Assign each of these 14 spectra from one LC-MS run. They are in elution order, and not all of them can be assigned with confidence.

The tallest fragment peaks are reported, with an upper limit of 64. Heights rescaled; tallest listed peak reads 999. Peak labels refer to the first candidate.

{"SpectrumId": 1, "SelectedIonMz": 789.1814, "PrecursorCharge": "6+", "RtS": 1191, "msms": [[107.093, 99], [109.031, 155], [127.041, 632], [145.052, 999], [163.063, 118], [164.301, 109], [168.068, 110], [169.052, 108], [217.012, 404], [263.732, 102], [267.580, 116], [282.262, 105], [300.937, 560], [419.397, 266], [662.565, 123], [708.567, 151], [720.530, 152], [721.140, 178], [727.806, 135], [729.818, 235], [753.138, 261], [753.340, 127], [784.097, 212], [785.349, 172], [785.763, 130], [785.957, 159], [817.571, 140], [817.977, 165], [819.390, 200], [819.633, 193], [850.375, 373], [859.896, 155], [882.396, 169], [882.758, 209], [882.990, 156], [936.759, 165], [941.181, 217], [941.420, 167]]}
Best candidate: no peptide assigned

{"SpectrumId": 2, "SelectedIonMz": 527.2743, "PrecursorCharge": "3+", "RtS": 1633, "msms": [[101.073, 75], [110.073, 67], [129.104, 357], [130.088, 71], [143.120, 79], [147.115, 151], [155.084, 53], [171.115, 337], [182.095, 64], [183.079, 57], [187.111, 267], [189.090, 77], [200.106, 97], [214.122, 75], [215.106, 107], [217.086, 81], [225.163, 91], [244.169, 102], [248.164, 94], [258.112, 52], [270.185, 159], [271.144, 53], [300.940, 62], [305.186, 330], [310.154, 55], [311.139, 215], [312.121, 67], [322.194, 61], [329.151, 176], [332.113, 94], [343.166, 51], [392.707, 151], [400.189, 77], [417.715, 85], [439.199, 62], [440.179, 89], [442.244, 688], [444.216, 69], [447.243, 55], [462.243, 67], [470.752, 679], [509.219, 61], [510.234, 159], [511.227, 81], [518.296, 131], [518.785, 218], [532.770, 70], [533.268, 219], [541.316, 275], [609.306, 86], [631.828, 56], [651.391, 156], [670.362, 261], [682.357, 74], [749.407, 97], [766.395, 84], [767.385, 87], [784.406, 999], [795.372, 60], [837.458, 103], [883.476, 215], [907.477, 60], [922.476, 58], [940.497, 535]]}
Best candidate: unknown

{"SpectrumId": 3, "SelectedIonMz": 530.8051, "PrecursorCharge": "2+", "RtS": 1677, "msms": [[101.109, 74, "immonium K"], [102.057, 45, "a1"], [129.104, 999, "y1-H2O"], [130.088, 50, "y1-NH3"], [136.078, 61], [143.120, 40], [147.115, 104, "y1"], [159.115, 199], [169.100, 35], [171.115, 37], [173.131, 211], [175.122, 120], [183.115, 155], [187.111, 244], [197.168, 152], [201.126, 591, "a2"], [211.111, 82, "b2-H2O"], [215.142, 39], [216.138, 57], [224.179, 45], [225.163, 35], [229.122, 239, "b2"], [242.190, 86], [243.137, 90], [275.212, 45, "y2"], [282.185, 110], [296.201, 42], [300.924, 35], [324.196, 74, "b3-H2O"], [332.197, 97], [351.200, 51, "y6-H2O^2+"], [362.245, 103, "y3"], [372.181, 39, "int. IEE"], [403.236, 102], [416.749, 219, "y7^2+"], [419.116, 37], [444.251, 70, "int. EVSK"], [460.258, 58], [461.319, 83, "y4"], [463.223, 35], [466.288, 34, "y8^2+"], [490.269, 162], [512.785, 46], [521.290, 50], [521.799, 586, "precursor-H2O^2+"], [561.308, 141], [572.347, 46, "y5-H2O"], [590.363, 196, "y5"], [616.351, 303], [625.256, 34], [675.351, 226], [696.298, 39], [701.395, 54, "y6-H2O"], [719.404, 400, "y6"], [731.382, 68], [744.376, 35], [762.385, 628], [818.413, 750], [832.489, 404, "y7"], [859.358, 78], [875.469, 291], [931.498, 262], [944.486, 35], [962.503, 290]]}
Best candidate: EVIEEVSKK
Est. probability: 95%
Alternatives: n/a

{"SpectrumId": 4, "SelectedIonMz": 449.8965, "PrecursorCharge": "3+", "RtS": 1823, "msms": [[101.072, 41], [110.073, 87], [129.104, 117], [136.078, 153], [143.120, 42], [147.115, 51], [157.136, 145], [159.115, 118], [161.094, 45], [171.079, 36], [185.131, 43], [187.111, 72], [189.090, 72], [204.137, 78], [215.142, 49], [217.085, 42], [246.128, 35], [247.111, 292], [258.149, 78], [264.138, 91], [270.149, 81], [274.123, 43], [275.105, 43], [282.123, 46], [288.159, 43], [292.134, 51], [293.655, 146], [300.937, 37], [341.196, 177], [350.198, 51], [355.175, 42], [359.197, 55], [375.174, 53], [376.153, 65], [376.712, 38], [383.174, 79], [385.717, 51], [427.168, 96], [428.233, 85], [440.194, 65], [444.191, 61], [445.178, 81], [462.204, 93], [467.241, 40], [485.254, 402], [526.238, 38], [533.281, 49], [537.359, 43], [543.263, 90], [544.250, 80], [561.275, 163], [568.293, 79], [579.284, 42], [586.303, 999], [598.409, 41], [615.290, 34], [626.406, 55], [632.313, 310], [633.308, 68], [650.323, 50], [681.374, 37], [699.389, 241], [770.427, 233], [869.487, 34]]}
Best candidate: none found

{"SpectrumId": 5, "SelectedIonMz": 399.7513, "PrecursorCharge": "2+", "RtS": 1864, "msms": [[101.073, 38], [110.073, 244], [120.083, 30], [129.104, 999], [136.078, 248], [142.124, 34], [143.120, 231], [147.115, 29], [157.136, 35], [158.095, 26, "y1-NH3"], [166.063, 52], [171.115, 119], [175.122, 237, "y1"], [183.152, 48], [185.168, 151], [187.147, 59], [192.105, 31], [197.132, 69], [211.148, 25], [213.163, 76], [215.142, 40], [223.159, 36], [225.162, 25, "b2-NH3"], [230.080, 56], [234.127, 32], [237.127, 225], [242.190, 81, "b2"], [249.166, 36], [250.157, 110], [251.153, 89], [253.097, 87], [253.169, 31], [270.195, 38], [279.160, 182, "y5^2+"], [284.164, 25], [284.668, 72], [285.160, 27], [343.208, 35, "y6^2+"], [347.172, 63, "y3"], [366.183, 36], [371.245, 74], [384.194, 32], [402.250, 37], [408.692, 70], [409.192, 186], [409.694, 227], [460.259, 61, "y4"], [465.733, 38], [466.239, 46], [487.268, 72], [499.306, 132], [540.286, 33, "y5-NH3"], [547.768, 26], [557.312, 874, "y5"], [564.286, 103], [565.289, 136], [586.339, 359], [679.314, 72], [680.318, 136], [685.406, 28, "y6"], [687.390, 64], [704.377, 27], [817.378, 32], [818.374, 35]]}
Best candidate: LKPLGDR
Est. probability: 85%
Alternatives: n/a

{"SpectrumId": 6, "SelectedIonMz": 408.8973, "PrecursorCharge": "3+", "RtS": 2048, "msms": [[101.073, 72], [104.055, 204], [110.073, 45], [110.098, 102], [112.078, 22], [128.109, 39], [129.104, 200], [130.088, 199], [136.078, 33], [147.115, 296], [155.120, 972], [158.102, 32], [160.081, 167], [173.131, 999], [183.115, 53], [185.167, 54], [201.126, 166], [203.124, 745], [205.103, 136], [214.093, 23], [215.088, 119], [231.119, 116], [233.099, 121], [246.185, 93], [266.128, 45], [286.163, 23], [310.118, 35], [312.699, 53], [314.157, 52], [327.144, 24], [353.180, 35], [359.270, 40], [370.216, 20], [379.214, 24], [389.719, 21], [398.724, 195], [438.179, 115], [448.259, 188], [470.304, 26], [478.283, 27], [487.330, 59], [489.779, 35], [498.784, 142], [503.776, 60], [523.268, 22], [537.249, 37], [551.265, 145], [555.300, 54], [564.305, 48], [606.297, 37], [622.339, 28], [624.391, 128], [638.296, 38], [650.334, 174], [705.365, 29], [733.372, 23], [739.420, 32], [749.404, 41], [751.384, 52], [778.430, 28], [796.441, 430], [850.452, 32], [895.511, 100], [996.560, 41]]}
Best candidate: not identified

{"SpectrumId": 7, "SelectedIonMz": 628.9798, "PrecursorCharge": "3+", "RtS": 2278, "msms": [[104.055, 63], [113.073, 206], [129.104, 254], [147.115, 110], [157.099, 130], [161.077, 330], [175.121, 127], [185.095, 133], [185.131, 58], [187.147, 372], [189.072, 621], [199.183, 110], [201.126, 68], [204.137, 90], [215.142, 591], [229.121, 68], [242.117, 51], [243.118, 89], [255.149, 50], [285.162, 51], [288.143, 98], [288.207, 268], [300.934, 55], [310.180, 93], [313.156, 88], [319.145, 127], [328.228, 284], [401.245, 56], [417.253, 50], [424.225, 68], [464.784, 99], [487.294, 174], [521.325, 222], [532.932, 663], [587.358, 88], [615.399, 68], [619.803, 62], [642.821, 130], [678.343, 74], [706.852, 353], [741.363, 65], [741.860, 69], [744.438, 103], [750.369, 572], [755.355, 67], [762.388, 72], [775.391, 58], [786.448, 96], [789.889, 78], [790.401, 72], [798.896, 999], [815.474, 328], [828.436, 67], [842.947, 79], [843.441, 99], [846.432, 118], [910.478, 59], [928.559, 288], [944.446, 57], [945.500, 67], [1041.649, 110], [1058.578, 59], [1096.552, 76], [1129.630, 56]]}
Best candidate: unknown

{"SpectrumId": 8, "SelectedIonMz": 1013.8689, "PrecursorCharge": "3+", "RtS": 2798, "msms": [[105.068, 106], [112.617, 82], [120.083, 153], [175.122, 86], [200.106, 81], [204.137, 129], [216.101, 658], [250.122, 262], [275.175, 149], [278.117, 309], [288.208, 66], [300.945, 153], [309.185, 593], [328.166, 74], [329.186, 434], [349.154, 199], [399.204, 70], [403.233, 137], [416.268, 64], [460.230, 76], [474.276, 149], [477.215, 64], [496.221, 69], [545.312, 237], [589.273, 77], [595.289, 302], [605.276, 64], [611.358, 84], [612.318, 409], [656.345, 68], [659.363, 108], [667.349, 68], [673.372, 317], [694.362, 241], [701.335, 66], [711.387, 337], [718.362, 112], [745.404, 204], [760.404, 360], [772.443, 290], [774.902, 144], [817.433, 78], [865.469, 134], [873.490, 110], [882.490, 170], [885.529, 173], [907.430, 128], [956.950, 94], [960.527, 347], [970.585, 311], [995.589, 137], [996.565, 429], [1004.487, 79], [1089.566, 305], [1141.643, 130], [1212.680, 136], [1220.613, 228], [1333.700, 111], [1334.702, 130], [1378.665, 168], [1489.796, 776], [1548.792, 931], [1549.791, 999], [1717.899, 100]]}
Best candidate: not identified

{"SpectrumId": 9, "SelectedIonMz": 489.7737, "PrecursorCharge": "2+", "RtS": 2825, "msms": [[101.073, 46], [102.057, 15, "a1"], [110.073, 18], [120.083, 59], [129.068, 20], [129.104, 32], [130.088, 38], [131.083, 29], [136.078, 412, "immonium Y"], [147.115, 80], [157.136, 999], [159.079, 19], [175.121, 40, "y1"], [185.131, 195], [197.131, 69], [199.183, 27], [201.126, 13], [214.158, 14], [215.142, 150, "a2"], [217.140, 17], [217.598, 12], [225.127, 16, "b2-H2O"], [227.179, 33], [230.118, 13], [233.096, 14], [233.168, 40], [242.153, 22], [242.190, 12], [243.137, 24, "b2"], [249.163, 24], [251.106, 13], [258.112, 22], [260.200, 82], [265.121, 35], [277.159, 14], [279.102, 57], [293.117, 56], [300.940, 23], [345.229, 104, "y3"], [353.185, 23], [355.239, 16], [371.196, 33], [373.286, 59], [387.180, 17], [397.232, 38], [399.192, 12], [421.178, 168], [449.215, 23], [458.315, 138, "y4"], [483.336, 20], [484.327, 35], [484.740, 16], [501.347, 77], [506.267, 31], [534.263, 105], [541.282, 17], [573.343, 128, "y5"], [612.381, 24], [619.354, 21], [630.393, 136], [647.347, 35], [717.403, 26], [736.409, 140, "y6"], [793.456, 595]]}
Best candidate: EIYDLGIR
Est. probability: 85%
Alternatives: n/a

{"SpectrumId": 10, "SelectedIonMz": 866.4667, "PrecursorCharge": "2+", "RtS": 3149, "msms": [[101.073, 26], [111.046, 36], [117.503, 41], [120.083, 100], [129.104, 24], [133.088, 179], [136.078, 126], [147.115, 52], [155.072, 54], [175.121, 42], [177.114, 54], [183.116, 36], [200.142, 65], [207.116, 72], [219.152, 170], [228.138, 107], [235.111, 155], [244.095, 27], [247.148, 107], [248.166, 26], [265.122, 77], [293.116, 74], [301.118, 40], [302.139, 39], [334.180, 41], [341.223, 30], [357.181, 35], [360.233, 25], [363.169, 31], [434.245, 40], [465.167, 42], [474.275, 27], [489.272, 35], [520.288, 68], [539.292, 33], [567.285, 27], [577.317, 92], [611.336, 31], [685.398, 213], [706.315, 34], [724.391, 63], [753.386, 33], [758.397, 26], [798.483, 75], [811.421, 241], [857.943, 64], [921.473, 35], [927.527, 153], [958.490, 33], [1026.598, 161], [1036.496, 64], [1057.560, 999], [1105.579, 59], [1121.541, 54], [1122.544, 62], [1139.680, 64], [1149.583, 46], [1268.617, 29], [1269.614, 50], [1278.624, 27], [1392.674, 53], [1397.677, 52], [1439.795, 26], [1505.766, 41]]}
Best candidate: no confident match

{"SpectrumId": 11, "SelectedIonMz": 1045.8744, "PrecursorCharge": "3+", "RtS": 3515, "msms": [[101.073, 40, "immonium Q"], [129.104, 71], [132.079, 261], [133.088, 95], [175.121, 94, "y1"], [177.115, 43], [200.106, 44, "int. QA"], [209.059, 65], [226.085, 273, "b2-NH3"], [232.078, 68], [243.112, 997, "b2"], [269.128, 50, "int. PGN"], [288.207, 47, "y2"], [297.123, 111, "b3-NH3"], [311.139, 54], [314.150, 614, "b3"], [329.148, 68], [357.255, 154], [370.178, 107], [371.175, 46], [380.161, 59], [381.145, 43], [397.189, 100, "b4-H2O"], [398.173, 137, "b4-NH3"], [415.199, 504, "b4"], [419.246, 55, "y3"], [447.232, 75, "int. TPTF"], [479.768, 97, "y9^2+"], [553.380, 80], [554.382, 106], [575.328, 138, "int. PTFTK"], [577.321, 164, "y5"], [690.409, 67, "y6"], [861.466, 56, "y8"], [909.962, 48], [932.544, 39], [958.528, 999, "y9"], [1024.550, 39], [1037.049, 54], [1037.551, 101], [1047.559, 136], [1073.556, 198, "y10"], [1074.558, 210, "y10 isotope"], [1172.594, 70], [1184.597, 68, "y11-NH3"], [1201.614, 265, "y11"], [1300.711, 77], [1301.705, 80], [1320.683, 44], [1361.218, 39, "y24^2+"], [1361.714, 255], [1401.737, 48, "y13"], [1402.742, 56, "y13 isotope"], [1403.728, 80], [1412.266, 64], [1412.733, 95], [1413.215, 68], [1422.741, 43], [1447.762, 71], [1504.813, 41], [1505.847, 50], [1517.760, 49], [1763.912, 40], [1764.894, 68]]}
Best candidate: NQATPTFTKPFLC[Carbamidomethyl]LDTVQDPGNLGTMIR
Est. probability: 90%
Alternatives: n/a

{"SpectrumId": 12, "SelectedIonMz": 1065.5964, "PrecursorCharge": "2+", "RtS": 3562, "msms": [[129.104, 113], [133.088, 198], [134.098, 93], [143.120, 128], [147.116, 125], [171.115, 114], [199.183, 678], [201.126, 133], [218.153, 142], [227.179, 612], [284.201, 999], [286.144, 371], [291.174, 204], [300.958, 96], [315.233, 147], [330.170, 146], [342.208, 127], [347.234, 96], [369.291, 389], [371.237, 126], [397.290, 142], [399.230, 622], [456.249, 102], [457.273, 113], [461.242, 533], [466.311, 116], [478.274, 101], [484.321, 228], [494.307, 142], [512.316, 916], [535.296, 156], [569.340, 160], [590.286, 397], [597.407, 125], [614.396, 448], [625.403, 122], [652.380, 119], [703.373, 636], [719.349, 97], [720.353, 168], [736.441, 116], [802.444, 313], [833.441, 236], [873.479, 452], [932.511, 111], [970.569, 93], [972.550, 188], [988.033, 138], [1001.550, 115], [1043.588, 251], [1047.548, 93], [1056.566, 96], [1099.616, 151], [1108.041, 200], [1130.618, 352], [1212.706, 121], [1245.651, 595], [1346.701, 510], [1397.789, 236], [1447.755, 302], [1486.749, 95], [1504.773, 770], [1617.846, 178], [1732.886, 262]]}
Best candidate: not identified

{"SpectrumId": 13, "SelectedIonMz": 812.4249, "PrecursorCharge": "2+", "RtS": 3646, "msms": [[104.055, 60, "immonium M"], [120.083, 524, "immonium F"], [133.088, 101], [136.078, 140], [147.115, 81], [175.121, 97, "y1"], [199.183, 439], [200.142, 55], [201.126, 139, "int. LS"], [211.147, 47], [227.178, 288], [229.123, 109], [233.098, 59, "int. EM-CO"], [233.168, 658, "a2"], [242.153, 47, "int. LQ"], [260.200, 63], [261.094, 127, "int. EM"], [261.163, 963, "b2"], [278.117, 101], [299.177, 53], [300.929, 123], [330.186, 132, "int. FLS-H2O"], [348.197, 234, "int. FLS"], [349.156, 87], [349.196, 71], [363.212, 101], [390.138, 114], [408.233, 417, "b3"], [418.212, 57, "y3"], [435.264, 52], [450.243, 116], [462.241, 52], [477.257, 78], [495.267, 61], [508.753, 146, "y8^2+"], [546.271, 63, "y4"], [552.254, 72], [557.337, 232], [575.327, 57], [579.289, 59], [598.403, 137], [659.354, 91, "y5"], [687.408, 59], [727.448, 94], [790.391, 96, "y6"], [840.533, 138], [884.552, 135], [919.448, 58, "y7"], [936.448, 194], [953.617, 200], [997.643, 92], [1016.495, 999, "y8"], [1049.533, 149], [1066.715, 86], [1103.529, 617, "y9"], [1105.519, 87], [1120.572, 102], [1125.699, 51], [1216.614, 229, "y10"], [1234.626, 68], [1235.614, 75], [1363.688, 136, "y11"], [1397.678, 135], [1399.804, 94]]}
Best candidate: FLFLSPEMLQNER
Est. probability: 99%
Alternatives: n/a

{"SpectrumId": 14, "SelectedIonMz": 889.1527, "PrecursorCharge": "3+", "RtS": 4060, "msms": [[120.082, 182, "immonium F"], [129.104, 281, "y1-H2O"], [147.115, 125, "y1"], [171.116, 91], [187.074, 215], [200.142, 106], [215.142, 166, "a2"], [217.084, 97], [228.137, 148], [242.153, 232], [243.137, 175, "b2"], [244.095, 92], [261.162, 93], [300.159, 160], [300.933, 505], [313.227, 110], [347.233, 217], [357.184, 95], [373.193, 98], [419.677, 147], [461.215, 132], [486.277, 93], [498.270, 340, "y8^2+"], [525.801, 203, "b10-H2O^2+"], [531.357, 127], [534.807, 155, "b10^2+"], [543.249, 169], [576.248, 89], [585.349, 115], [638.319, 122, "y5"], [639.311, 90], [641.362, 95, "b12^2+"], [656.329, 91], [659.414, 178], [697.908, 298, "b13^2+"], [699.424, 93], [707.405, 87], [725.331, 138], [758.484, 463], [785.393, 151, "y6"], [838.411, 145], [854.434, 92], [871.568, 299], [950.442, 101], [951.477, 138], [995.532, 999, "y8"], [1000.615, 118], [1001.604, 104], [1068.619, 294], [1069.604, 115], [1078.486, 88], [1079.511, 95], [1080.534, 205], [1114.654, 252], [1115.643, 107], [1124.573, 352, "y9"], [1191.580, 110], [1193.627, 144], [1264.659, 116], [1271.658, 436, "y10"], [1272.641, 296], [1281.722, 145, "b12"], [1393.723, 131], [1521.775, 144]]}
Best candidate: EIIKPASISEVNLFEPLFNEFTK
Est. probability: 90%
Alternatives: n/a

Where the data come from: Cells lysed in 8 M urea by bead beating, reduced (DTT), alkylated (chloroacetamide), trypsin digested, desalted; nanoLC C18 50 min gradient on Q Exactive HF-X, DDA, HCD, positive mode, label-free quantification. enzyme=trypsin. Tandem mass spectra were obtained on Q Exactive HF-X by means of HCD fragmentation.